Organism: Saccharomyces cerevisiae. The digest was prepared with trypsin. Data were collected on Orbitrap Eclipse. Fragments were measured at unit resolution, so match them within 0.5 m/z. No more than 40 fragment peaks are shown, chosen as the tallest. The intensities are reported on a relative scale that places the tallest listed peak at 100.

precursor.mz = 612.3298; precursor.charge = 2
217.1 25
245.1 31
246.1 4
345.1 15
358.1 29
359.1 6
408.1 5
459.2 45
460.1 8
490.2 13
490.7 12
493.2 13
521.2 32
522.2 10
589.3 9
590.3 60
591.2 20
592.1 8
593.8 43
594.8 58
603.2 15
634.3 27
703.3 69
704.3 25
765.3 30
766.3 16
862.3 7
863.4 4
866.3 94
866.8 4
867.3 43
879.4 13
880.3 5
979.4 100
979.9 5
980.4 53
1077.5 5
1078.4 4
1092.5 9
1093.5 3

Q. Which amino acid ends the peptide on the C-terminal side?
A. Lysine (K)

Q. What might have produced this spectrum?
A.
* MLLYIMNPTK [firm]

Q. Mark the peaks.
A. y8 979.4; y7 866.3; y6 703.3; y5 590.3; y4 459.2; b4 521.2; b2 245.1; b6 765.3; b3 358.1; b5 634.3; a2 217.1; y6 M+1 704.3; y5 M+1 591.2; b6 M+1 766.3; parent-H2O(2+) 603.2; y3 345.1; b7 879.4; y8(2+) 490.2; a4 493.2; b4 M+1 522.2; y9 1092.5; y4 M+1 460.1; b7-NH3 862.3; b3 M+1 359.1; b7 M+1 880.3; b9 1077.5; b9 M+1 1078.4; b7-NH3 M+1 863.4; y9 M+1 1093.5

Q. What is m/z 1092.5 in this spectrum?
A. m/z 1092.5 is identified as y9, representing the last 9 residues (LLYIMNPTK), charge 1+.